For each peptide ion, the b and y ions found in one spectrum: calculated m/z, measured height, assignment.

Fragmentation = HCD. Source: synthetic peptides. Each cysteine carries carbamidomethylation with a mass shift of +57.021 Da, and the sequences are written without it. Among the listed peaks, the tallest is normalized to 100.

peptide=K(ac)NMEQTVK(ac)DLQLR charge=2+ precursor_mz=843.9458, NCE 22
175.119 21 y1
285.156 42 b2
288.203 27 y2
416.196 33 b3
416.262 37 y3
529.346 25 y4
545.239 34 b4
644.373 55 y5
673.297 27 b5
701.872 4 y11++
758.893 3 y12++
774.345 14 b6
814.478 100 y6
873.413 31 b7
913.547 36 y7
1014.594 57 y8
1043.519 21 b8
1142.653 47 y9
1158.546 15 b9
1271.695 46 y10
1399.689 12 b11
1402.736 40 y11
1512.773 10 b12
1516.779 5 y12

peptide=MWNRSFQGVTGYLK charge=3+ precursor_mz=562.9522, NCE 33
147.113 39 y1
260.197 35 y2
291.168 2 y5++
294.639 1 b4++
318.127 16 b2
338.155 4 b5++
411.689 2 b6++
423.260 9 y3
475.719 2 b7++
480.282 25 y4
504.229 7 b8++
581.329 57 y5
588.271 6 b4
628.343 6 y11++
675.303 12 b5
680.398 11 y6
685.365 99 y12++
737.419 58 y7
778.404 100 y13++
822.372 21 b6
865.478 8 y8
950.430 3 b7
1007.452 15 b8
1012.546 3 y9
1099.578 2 y10
1106.520 2 b9
1264.589 2 b11

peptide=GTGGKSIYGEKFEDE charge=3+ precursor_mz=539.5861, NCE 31
148.060 95 y1
159.076 79 b2
263.087 65 y2
273.119 4 b4
382.701 2 b8++
401.214 17 b5
427.182 2 y7++
488.246 17 b6
508.714 11 y8++
539.198 8 y4
539.780 6 b11++
601.330 91 b7
613.314 8 b12++
667.293 30 y5
672.820 4 y11++
677.836 14 b13++
701.330 7 y12++
729.841 100 y13++
735.349 44 b14++
764.394 11 b8
796.336 13 y6
821.415 4 b9
853.357 80 y7
950.458 8 b10
1016.421 28 y8
1078.553 2 b11
1129.505 5 y9
1216.537 9 y10

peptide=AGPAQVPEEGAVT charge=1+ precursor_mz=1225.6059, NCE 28
226.119 2 b3
297.156 9 b4
425.214 8 b5
476.235 2 y5
524.283 39 b6
621.336 2 b7
702.330 100 y7
750.378 3 b8
801.399 9 y8
879.421 10 b9
929.457 1 y9
936.442 3 b10
1007.479 10 b11
1097.547 5 y11
1106.548 14 b12